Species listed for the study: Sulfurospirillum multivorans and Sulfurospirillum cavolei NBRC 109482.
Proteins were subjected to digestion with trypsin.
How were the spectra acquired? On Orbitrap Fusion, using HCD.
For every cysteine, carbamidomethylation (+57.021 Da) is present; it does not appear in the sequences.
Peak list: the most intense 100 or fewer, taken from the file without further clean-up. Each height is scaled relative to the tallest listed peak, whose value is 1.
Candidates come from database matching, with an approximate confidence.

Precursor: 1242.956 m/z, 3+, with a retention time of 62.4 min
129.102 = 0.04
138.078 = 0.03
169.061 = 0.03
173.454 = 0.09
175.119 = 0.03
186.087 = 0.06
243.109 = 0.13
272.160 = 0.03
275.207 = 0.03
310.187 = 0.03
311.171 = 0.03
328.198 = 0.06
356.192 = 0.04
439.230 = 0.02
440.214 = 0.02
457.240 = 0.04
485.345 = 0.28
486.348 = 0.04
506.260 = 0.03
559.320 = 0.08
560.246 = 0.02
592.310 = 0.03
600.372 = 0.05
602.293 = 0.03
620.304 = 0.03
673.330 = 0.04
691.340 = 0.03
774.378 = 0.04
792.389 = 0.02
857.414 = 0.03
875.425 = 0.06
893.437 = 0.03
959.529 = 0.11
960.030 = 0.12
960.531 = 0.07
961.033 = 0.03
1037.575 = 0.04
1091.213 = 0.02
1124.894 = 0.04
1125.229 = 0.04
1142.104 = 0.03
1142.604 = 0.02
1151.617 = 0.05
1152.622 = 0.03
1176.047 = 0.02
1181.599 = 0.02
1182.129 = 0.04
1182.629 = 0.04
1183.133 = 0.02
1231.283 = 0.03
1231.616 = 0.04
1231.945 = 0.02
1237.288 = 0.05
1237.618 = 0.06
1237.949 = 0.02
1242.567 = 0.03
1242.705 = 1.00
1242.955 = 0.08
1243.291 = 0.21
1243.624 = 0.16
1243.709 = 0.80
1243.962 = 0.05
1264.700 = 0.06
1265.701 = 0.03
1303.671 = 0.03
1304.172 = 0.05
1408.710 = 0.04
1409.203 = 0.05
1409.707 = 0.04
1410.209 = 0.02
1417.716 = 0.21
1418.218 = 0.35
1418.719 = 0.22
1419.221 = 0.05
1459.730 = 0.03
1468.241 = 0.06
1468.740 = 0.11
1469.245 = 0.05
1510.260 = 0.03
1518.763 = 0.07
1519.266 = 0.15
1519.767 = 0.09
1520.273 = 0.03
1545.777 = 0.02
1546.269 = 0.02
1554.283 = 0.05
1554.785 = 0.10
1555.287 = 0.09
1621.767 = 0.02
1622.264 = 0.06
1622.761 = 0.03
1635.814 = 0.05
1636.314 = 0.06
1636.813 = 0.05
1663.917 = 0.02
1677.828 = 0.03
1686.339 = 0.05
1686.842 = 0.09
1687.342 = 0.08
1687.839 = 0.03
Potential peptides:
- GQGITYATTPMGADHTAGYAVATNILNSGGHVDPLKK: 0.99
Modified residues: none | Intensity explained: 62% | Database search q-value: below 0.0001 | Precursor neutral mass: 3725.846 Da
Interpreted peaks:
1418.22  y28(2+)+i
485.35  y4
1418.72  y28(2+)+2i
1243.29  precursor(3+)+i
1417.72  y28(2+)
1243.62  precursor(3+)+2i
1519.27  y30(2+)+i
243.11  b3
1468.74  y29(2+)+i
1554.79  y31(2+)+i
1686.84  y33(2+)+i
1555.29  y31(2+)+2i
1519.77  y30(2+)+2i
1687.34  y33(2+)+2i
1242.96  precursor(3+)
1518.76  y30(2+)
1468.24  y29(2+)
328.20  a4
1636.31  y32(2+)+i
186.09  b2
1237.62  precursor-NH3(3+)+i
1264.70  y12
875.43  b9-H2O
1622.26  b33(2+)+i
1636.81  y32(2+)+2i
1686.34  y33(2+)
1237.29  precursor-NH3(3+)
1304.17  y26(2+)+i
1419.22  y28(2+)+3i
1243.96  precursor(3+)+3i
1554.28  y31(2+)
1635.81  y32(2+)
1151.62  y11
1469.25  y29(2+)+2i
1409.20  y28-H2O(2+)+i
600.37  y5
774.38  b8-H2O
1409.71  y28-H2O(2+)+2i
1182.13  y23(2+)
1182.63  y23(2+)+i
356.19  b4
673.33  b7-H2O
1408.71  y28-H2O(2+)
1037.58  y10
486.35  y4+i
457.24  b5
129.10  y1-H2O
691.34  b7
602.29  b6-H2O
1622.76  b33(2+)+2i
1265.70  y12+i
272.16  internal GIT
169.06  b2-NH3
275.21  y2
1303.67  y26(2+)
893.44  b9
1687.84  y33(2+)+3i
1520.27  y30(2+)+3i
592.31  a6
620.30  b6
1152.62  y11+i
1510.26  y30-NH3(2+)
1459.73  y29-NH3(2+)
1677.83  y33-NH3(2+)
1237.95  precursor-NH3(3+)+2i
1663.92  y16
1546.27  y31-NH3(2+)+i
440.21  b5-NH3
439.23  b5-H2O
1621.77  b33(2+)
792.39  b8
1410.21  y28-H2O(2+)+3i
1545.78  y31-NH3(2+)
1183.13  y23(2+)+2i